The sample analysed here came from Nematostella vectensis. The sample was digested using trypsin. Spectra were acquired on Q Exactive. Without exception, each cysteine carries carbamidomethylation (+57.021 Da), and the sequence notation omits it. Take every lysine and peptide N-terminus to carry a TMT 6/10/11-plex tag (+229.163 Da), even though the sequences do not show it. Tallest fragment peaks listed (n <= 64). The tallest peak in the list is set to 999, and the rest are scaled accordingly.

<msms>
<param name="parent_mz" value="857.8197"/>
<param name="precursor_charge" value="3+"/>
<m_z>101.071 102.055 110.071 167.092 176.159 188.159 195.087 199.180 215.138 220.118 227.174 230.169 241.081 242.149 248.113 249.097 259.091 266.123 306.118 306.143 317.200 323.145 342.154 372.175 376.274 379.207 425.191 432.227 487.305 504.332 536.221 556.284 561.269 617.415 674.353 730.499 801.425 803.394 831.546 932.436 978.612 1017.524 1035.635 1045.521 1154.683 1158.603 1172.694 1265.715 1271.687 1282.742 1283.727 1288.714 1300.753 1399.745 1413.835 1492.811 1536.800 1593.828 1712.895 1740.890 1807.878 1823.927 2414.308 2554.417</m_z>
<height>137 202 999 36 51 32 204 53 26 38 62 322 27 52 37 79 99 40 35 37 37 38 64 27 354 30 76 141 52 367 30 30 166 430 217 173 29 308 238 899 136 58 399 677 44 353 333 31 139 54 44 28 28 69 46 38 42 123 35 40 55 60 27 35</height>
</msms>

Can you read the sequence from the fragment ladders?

Converting the precursor at m/z 857.8197 (3+) to neutral mass gives 2570.437 Da.

From the C-terminus, the y series, with water plus one proton (19.018) as its origin:
y1 376.274: +357.256 = K(+229.16)
y2 504.332: +128.058 = Q
y3 617.415: +113.083 = L/I
y4 730.499: +113.084 = L/I
y5 831.546: +101.047 = T
y6 978.612: +147.066 = F
y7 1035.635: +57.023 = G
y8 1172.694: +137.059 = H
y9 1300.753: +128.059 = Q
y10 1413.835: +113.082 = L/I
Last y -> MH+ (whole peptide): 1157.61 = a stretch of undetermined residues

b ladder, starting at 1.007 for a proton, read from the N-terminus:
b1 317.200: +316.193 = S with the terminal +229.16
b2 432.227: +115.027 = D
b3 561.269: +129.042 = E
b4 674.353: +113.084 = L/I
b5 803.394: +129.041 = E
b6 932.436: +129.042 = E
b7 1045.521: +113.085 = L/I
b8 1158.603: +113.082 = L/I
b9 1271.687: +113.084 = L/I
b10 1399.745: +128.058 = Q
b11 1536.800: +137.055 = H
b12 1593.828: +57.028 = G
b13 1740.890: +147.062 = F

Assigned peptide SDEIEEIILQHGFTILQK, theoretical mass 2570.436 Da. Telling L from I takes more than these masses.

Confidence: 99%
Peak assignments: 101.07 imm Q | 102.06 imm E | 110.07 imm H | 167.09 internal-HG-CO | 195.09 internal-HG | 199.18 internal-II-CO | 215.14 internal-TI | 227.17 internal-II | 230.17 tag ion | 241.08 internal-EE-H2O | 242.15 internal-LQ | 259.09 internal-EE | 266.12 internal-QH | 306.14 internal-GFT | 317.20 b1 | 323.15 internal-QHG | 342.15 internal-HGF | 372.18 internal-EIE | 376.27 y1 | 379.21 internal-LQH | 432.23 b2 | 487.31 y2-NH3 | 504.33 y2 | 561.27 b3 | 617.42 y3 | 674.35 b4 | 730.50 y4 | 803.39 b5 | 831.55 y5 | 932.44 b6 | 978.61 y6 | 1017.52 a7 | 1035.64 y7 | 1045.52 b7 | 1154.68 y8-H2O | 1158.60 b8 | 1172.69 y8 | 1271.69 b9 | 1282.74 y9-H2O | 1283.73 y9-NH3 | 1300.75 y9 | 1399.75 b10 | 1413.84 y10 | 1536.80 b11 | 1593.83 b12 | 1712.90 a13 | 1740.89 b13 | 1823.93 b14-H2O